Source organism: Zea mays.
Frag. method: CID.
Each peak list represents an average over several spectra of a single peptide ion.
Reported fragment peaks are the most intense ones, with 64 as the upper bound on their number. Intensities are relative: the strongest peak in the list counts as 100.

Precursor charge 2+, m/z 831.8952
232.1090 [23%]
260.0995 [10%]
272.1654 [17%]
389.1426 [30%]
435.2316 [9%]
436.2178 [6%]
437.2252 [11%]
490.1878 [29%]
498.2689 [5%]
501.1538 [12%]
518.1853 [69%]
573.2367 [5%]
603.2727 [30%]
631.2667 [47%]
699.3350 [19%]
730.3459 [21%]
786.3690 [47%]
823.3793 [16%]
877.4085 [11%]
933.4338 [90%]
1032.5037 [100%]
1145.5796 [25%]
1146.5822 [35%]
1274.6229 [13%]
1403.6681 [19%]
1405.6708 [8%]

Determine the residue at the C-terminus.
Residue: arginine (R).

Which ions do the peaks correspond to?
232.1090	a2
260.0995	b2
272.1654	y2
389.1426	b3
435.2316	y3
490.1878	a4
518.1853	b4
603.2727	a5
631.2667	b5
699.3350	y5
730.3459	b6
786.3690	y6
823.3793	parent-17^2
877.4085	b7
933.4338	y7
1032.5037	y8
1145.5796	y9
1146.5822	y9 iso1
1274.6229	y10
1403.6681	y11

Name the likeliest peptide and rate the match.
* C[+57.0215]VEEIVFSYTYPR - secure, 99%

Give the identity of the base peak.
The signal at m/z 1032.5037 corresponds to y8, namely the last 8 residues (VFSYTYPR), charge 1+.

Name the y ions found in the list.
y2, y3, y5, y6, y7, y8, y9, y10 and y11.

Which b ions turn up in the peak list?
b2, b3, b4, b5, b6 and b7.

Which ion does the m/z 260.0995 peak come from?
Peak at m/z 260.0995, assigned b2: the first 2 residues (CV), charge 1+.